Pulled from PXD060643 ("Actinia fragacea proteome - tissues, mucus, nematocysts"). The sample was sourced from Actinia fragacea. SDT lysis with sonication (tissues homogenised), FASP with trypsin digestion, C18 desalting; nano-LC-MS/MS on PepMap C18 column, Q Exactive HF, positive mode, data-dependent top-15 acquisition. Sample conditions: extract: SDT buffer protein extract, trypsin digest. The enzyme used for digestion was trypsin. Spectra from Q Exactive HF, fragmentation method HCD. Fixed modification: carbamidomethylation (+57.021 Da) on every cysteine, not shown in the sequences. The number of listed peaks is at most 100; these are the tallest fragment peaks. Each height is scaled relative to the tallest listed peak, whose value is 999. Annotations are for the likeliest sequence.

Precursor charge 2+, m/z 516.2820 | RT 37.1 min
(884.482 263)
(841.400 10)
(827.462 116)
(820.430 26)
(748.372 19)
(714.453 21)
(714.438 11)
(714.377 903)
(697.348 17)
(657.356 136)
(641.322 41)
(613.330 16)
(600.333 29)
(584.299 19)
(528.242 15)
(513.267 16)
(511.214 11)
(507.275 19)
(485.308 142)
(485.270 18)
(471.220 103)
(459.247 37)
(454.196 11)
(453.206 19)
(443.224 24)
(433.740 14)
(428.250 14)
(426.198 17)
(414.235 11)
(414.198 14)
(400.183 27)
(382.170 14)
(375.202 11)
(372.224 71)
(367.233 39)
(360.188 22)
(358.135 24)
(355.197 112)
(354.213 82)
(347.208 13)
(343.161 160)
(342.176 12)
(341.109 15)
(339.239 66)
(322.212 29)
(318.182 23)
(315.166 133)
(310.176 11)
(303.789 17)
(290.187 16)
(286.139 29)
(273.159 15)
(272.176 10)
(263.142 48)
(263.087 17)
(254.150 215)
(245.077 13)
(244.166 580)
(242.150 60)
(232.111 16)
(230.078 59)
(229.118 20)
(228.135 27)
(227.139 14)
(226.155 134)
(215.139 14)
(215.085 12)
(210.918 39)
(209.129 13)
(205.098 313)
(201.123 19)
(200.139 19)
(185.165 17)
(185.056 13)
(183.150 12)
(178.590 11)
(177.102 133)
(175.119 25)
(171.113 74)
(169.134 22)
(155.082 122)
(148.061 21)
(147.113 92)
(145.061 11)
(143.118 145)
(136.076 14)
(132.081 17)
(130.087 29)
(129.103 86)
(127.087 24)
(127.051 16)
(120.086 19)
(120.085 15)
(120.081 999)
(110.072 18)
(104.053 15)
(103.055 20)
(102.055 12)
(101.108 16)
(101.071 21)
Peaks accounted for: y(1) +K (147.113); y(2) +P (244.166); y(3) +Q (372.224); y(4) +I (485.308); y(5) +D (600.333); y(6) +G (657.356); y(7) +G (714.377); y(8) +I (827.462); y(8) 2+ (414.235); y(9) +G (884.482); b(2) +FG (205.098); b(3) +I (318.182); b(4) +G (375.202); y(1)-H2O (129.103); y(1)-NH3 (130.087); y(2)-H2O (226.155); y(2)-NH3 (227.139); y(3)-H2O (354.213); y(3)-NH3 (355.197); y(7)-NH3 (697.348); y(9)-H2O 2+ (433.740); a(2) (177.102); a(3) (290.187); a(4) (347.208); precursor-H2O 2+ (507.275); internal GI-CO (143.118); internal GI (171.113); internal DI-CO (201.123); internal GIG (228.135); internal DI (229.118); internal GGD (230.078); internal IQ (242.150); internal GDI (286.139); internal IGGD (343.161); internal GDIQ (414.198); immonium Q (101.071); immonium K (101.108); immonium F (120.081)
Interpretation: FGIGGDIQPK (almost certain, 99%)
Theoretical neutral mass: 1030.5447 Da
Precursor error: +4.6 ppm
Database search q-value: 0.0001
Source protein: 60S ribosomal protein L7a (LOC116298215, A0A6P8I3M9)
Position in protein: 39-48
Peptide ends: one end was not made by the enzyme
Order not fixed by the main ion series: none